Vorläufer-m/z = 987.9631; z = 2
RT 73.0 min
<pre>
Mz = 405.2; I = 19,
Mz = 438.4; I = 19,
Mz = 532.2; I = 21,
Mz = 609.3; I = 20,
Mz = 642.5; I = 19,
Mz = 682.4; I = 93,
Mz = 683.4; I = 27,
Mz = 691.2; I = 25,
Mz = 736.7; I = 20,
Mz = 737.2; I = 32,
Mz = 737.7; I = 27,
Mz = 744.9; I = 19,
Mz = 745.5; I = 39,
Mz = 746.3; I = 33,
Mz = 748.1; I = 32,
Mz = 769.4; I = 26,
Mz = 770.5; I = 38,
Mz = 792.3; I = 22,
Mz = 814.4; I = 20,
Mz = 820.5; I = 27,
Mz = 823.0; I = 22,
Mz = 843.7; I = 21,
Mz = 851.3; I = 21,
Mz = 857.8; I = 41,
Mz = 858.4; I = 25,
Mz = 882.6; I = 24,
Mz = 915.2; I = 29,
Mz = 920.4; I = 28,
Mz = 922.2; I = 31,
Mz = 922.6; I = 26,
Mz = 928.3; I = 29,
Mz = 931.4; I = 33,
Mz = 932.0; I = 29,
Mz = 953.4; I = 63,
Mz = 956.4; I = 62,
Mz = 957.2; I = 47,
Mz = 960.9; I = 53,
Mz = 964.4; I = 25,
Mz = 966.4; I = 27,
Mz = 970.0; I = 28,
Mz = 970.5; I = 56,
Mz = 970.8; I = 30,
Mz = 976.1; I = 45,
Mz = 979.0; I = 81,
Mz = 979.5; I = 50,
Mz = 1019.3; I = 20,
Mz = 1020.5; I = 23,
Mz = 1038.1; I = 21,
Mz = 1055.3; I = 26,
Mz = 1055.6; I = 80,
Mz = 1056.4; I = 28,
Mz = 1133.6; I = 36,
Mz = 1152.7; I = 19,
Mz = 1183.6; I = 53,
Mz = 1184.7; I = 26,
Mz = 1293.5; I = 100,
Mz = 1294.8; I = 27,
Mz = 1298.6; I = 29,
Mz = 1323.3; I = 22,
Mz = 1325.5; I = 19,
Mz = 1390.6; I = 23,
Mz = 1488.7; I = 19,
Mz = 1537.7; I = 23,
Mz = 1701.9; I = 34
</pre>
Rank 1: IFGTEEDKVNC(cam)PFYQK (0.99)
Precursor mass error: -3.9 ppm
Explained intensity: 42%
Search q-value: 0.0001
From protein: Uncharacterized protein (AB1Y20_016725, A0AB34I945)
Residues: 8-23
Taxon: Prymnesium parvum
Precursor neutral mass: 1973.912 Da
Annotation: y3 438.4; y5 682.4; y5 M+1 683.4; b13 2+ 769.4; b7 792.3; y13-H2O 2+ 820.5; y14 2+ 857.8; b8 920.4; y15-H2O 2+ 922.6; y15 2+ 931.4; y7 956.4; y7 M+1 957.2; precursor-H2O 2+ 979.0; y8 1055.6; b10 1133.6; y9 1183.6; y9 M+1 1184.7; b11 1293.5; y10 1298.6; b12 1390.6; b13 1537.7

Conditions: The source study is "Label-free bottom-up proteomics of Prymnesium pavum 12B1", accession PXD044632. The sample was taken from Prymnesium parvum. Experimental condition: strain: 12B1; material: lyophilized cell pellet; extract: tryptic peptides (urea/SDS lysate). Digestion enzyme: trypsin. Instrument used: Orbitrap Fusion. Fragmentation used: CID. Fragment tolerance: 0.5 m/z.